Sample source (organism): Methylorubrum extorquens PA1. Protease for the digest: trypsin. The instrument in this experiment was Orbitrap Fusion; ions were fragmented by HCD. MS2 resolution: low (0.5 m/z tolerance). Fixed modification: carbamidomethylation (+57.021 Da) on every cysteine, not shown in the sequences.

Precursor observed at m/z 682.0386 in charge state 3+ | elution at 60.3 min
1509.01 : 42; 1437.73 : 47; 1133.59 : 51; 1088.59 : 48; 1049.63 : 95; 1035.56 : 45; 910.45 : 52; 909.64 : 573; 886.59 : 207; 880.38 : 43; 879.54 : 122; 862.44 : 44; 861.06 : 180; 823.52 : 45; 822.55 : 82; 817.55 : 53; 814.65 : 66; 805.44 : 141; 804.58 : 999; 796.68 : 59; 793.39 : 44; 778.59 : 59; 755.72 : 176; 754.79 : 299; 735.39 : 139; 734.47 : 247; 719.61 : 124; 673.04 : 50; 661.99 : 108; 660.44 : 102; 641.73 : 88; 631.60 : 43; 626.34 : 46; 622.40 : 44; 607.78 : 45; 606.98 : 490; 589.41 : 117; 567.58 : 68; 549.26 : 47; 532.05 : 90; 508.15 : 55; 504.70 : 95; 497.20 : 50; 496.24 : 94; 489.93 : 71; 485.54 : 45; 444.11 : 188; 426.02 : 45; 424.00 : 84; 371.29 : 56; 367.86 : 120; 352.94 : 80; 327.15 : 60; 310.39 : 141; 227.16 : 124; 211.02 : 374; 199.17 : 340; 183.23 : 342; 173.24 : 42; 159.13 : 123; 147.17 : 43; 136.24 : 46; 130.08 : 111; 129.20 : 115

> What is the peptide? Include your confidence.
LIPIVADAYSDPEKGTGAVK
Estimated confidence: confident, 99%

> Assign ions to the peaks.
mz,ion
804.58,y16++
909.64,y18++
606.98,y18+++
199.17,a2
754.79,y15++
886.59,y9
444.11,y9++
861.06,y17++
227.16,b2
719.61,y14++
159.13,y3++
589.41,b6-H2O
129.20,y1-H2O
661.99,y13++
660.44,y7
532.05,y6
1088.59,y11
1437.73,y14
626.34,y12++
136.24,Y immonium
793.39,b8
147.17,y1

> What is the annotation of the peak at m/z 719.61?
The peak at m/z 719.61 is the ion y14++, which here means the last 14 residues (DAYSDPEKGTGAVK), charge 2+.

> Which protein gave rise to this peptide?
Valine--tRNA ligase (valS, A0AAX3WGP4), residues 260 to 279.